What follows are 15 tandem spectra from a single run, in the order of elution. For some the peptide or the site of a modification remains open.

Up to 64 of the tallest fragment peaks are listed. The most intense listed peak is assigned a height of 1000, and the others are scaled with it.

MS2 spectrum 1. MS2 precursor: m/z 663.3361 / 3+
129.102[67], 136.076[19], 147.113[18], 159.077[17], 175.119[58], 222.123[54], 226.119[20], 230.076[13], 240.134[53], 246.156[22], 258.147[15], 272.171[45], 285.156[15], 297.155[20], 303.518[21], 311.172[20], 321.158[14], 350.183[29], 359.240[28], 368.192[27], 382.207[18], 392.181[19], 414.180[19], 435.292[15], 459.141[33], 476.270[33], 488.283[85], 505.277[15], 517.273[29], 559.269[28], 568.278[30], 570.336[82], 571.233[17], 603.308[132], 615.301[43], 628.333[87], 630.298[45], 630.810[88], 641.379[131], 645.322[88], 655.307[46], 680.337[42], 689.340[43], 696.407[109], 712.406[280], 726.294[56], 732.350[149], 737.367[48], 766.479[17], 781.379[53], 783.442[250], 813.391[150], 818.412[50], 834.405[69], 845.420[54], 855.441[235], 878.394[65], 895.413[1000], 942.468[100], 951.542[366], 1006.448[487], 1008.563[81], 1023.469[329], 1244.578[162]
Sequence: TTGGNRNTVQGLTGGGGAAGGGK, about even
Annotated peaks:
mz,ion
942.468,y13-NH3+
129.102,y1-H2O+
517.273,y7+
147.113,y1+

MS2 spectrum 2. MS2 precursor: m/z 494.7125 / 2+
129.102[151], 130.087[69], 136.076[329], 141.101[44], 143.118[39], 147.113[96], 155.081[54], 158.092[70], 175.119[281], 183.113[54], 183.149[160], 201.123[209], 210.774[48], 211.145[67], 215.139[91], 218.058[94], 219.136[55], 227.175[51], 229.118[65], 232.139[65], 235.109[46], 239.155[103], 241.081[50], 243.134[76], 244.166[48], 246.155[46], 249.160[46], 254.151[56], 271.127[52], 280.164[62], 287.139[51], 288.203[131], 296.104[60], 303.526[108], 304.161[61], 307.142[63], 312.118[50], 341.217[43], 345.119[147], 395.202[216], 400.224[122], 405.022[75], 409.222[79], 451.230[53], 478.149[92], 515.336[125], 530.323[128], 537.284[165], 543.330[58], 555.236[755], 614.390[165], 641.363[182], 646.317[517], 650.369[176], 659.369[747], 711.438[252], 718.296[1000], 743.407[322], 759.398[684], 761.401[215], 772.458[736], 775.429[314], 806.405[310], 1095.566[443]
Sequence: no peptide assigned

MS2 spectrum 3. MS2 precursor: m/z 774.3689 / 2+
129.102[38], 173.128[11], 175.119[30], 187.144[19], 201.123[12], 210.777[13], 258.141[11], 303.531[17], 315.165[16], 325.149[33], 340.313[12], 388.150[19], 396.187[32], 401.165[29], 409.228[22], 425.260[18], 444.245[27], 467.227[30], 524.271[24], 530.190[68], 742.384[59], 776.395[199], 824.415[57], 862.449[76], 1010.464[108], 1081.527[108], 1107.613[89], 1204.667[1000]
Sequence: (pyro)-QAAAAAAEASQWPHR, highly likely
Annotated peaks:
mz,ion
1010.464,y8+
1081.527,y9+
325.149,b4+
396.187,b5+
175.119,y1+
467.227,b6+
409.228,y3+

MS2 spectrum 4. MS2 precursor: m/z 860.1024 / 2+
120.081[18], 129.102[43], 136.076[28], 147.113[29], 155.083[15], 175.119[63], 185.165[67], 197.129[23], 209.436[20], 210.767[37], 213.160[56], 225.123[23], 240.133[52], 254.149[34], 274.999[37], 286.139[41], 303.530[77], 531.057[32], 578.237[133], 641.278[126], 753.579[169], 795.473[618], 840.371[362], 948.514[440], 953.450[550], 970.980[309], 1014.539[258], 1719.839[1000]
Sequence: unassigned

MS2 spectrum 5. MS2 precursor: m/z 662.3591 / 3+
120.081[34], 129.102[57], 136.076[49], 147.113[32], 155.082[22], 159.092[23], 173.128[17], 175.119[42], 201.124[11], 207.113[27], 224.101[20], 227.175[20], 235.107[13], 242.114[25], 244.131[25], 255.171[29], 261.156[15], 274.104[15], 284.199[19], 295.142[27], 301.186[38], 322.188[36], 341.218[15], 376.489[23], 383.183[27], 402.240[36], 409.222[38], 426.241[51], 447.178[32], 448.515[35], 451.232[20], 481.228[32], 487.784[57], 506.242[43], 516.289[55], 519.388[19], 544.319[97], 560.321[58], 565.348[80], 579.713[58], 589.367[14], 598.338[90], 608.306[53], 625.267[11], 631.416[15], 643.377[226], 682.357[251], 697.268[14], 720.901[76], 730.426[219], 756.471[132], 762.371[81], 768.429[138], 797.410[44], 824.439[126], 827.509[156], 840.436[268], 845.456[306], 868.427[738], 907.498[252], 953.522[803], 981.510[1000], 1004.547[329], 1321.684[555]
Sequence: no reliable match

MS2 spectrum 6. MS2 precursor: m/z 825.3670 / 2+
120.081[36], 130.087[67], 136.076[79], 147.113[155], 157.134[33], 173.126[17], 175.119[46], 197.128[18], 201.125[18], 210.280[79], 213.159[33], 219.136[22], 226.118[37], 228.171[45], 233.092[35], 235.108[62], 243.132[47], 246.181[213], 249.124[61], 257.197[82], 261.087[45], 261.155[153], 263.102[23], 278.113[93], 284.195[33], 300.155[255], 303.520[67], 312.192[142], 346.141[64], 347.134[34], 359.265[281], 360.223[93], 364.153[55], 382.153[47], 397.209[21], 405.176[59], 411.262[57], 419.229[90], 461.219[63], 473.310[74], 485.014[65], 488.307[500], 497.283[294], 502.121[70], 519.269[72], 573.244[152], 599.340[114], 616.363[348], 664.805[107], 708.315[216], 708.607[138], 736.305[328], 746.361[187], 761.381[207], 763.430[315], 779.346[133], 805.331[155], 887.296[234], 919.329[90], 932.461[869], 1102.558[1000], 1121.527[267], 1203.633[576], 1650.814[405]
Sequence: no peptide assigned

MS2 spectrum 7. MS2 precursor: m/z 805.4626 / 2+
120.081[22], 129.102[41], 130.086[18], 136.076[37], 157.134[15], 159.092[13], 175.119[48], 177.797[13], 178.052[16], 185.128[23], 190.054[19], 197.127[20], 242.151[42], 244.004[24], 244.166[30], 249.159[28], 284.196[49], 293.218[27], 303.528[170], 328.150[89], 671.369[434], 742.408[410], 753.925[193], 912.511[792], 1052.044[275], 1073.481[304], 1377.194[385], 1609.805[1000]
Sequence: VAIAETLGLAPGATTPK, highly likely
Annotated peaks:
mz,ion
912.511,y10+
671.369,y7+
742.408,y8+
284.196,b3+
242.151,GLA internal
129.102,y1-H2O+
244.166,y2+
130.086,y1-NH3+

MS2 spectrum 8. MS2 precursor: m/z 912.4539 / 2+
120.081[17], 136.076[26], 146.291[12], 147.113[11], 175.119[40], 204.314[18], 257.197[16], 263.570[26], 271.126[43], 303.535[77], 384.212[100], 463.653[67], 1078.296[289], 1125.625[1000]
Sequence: no confident match

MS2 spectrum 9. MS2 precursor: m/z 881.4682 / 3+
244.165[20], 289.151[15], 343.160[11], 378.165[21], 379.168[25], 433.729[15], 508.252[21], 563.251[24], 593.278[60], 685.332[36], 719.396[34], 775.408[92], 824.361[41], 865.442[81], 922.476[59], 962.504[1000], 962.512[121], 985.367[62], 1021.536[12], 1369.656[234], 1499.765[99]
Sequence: GVDSAAAAAEADRLAVLVPPAAPQEPR, about even
Annotated peaks:
mz,ion
962.504,y9+
1369.656,b15+
865.442,y8+
593.278,b13++
685.332,b15++
343.160,AAAE internal

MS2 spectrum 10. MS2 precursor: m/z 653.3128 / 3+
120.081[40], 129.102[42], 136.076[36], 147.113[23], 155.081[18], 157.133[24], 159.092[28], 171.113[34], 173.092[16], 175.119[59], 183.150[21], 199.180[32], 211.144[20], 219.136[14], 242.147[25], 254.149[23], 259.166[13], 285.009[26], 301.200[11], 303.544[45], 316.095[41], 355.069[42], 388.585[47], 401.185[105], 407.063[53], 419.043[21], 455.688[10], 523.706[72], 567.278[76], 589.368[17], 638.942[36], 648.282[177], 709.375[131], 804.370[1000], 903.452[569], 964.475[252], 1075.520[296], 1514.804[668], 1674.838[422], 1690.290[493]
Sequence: unidentified

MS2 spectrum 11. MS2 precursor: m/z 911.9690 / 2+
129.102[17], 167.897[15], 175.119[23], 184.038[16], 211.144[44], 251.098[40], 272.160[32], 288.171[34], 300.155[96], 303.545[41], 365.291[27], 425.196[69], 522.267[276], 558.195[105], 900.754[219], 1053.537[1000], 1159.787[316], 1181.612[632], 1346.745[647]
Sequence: not identified

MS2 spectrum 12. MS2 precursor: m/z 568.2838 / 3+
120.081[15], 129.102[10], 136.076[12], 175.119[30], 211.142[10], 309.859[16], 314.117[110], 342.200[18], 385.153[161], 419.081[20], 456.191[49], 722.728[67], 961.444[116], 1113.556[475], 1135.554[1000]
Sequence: no peptide assigned

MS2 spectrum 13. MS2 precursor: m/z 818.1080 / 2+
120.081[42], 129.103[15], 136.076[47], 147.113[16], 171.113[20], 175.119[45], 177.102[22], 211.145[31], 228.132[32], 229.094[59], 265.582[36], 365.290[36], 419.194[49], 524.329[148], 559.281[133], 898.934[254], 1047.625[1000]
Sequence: unknown

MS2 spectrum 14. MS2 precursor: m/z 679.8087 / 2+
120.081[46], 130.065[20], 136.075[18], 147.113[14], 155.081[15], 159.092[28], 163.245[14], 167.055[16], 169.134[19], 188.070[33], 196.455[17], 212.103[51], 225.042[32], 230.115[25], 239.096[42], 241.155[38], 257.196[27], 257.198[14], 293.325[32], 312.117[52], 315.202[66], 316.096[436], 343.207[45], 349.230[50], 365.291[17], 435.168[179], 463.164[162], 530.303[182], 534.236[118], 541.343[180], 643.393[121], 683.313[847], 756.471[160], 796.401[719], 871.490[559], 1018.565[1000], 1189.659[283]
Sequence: no reliable match

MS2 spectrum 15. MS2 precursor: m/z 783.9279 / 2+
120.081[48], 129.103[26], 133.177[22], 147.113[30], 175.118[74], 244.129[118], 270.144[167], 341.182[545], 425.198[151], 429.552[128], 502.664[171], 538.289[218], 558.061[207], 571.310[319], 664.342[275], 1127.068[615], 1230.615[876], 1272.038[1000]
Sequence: none found

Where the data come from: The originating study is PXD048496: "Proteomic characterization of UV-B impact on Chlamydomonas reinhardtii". Sample: Chlamydomonas reinhardtii. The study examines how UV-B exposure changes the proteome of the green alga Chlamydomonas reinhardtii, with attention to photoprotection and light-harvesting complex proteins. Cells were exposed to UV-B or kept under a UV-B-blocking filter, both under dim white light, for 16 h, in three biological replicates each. Proteolysis was carried out with trypsin. Instrument of acquisition: Q Exactive HF.